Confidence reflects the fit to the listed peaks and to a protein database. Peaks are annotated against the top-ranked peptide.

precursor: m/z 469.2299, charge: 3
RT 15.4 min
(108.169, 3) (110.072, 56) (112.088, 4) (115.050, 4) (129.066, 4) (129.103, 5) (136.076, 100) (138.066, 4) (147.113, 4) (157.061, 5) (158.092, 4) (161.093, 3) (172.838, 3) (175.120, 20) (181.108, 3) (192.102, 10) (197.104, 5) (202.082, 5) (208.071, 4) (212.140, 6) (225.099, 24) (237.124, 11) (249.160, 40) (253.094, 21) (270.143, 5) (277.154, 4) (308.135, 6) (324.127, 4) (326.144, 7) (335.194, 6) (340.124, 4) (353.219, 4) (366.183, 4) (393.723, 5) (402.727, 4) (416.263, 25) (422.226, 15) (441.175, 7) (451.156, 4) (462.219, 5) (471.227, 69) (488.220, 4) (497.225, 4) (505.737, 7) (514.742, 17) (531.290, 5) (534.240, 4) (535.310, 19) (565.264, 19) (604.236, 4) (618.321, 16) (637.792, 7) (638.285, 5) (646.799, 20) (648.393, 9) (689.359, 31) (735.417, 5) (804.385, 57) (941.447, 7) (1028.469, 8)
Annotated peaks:
  175.120 y1
  416.263 y3
  531.290 y4
  618.321 y5
  689.359 y6
  804.385 y7
  941.447 y8
  471.227 y8^2
  1028.469 y9
  514.742 y9^2
  565.264 y10^2
  646.799 y11^2
  277.154 b2
  158.092 y1-17
  462.219 y8-18^2
  505.737 y9-18^2
  637.792 y11-18^2
  638.285 y11-17^2
  249.160 a2
  197.104 internal-SH-28
  225.099 internal-SH
  253.094 internal-HD
  308.135 internal-TSH-18
  326.144 internal-TSH
  340.124 internal-SHD
  441.175 internal-TSHD
  110.072 immonium H
  112.088 immonium R-17
  136.076 immonium Y
Peptide: IYTSHDASDQIR
Reliability: 0.99
Lower-ranked matches: none in contention
Formula: C59H92N18O22
Precursor error: +3.2 ppm
Bonds covered: 10 of 11
Measured neutral mass: 1404.668 Da
Residues the ladder does not order: Q10-I11

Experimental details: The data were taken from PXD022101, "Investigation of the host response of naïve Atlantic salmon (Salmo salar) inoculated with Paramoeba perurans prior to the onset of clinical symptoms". The sample is from Salmo salar. Sample conditions: material: blood serum. Enzyme: trypsin. The spectra come from Q Exactive, and fragmentation was by HCD.